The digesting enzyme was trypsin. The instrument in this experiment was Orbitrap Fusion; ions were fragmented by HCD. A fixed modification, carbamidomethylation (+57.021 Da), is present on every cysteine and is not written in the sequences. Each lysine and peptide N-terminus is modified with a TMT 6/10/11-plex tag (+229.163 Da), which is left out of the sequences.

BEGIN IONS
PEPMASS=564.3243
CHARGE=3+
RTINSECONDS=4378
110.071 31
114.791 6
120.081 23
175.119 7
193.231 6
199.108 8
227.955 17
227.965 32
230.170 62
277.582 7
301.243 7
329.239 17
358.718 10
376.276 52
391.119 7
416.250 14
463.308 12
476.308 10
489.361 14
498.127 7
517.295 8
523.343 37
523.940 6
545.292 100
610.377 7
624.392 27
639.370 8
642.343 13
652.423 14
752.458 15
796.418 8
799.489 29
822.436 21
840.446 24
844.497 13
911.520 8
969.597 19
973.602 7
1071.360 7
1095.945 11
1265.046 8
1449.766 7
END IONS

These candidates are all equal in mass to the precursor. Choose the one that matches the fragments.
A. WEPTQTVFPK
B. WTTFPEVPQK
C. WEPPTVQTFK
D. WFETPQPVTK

Select C (WEPPTVQTFK).

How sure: very strong, 99%
Fragment assignments: 376.276 -> y1, 523.343 -> y2, 624.392 -> y3, 752.458 -> y4, 416.250 -> b1, 545.292 -> b2, 642.343 -> b3, 840.446 -> b5, 822.436 -> b5-H2O, 517.295 -> a2, 199.108 -> PT internal, 120.081 -> imm F, 230.170 -> whole tag